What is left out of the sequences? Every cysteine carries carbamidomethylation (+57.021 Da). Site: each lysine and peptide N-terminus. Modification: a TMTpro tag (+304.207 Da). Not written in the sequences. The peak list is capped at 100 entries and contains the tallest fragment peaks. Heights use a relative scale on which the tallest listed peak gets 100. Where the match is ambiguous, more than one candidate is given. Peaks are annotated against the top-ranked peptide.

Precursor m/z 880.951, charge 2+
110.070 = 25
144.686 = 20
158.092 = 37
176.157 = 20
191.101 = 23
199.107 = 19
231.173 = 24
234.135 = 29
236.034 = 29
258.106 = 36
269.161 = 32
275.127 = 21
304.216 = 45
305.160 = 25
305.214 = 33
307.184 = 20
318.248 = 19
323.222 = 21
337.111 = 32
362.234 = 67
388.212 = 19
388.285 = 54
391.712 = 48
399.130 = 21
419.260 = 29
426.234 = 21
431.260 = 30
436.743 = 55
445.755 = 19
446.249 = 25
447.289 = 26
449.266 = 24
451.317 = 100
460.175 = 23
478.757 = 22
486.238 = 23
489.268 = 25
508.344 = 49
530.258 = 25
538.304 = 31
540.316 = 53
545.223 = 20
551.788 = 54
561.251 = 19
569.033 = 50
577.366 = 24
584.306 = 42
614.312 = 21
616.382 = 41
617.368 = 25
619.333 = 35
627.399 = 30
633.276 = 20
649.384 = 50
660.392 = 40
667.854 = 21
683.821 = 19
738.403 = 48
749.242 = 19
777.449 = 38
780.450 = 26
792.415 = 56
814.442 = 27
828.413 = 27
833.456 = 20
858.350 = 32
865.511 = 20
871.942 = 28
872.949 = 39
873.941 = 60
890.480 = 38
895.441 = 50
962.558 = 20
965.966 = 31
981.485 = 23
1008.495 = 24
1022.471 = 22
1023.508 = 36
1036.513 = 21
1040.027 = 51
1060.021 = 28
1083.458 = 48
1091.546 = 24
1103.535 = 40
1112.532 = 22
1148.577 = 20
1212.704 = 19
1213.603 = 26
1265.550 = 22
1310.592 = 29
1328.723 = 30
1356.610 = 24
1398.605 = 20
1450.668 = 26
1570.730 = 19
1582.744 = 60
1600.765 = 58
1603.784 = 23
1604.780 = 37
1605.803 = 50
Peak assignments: y1 +K = 451.317, y4 +GDD = 738.403, y6 +DQ = 981.485, y7 +M = 1112.532, b1 +G = 362.234, b2 +S = 449.266, b4 +LS = 649.384, b6 +MD = 895.441, b7 +Q = 1023.508, b10 +GDD = 1310.592, b2-H2O = 431.260, prec-H2O++ = 871.942, tag ion = 305.214
First choice: GSLSMDQGDDK (very strong)
Modified residues: only the fixed ones
Elemental formula: C60[13C]14H123N15[15N]4O27S
Theoretical neutral mass: 1759.8908 Da
Share of listed intensity explained: 17%
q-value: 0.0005
Protein match: Signal-induced proliferation-associated 1-like protein 1 (SIPA1L1, O43166)
Taxon: Homo sapiens
Precursor neutral mass: 1759.887 Da
Order not fixed by the main ion series: L3-S4, G8-D10

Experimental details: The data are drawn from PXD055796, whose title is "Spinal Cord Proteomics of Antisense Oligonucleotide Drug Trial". The sample was taken from Homo sapiens. Experimental condition: run type: fraction series; material: spinal cord tissue; extract: high-pH reversed-phase peptide fraction; fraction: 60. Digestion: trypsin. These are HCD spectra acquired on Orbitrap Astral.